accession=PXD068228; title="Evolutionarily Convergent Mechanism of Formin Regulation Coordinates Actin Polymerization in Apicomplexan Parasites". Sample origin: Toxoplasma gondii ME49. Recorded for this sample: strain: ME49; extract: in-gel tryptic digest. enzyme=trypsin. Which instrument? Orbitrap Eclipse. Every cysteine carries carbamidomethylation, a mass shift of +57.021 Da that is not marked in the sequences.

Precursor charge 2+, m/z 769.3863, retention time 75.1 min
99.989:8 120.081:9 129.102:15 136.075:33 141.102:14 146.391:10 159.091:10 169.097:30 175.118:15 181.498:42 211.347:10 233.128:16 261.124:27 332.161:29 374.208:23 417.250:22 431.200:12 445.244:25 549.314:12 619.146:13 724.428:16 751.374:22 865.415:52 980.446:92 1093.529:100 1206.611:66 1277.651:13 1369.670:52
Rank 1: APYLLDNSDVQFR
Chance of being right: 0.99
Next best: none
Mass error: +0.5 ppm
Explained intensity: 81%
Bond coverage: 8 of 12
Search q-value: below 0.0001
Annotation: 120.081: immonium F, 136.075: immonium Y, 141.102: a2, 169.097: b2, 175.118: y1, 233.128: int PY-CO, 261.124: int PY, 332.161: b3, 374.208: int PYL, 417.250: a4, 445.244: b4, 549.314: y4, 751.374: y6, 865.415: y7, 980.446: y8, 1093.529: y9, 1206.611: y10, 1369.670: y11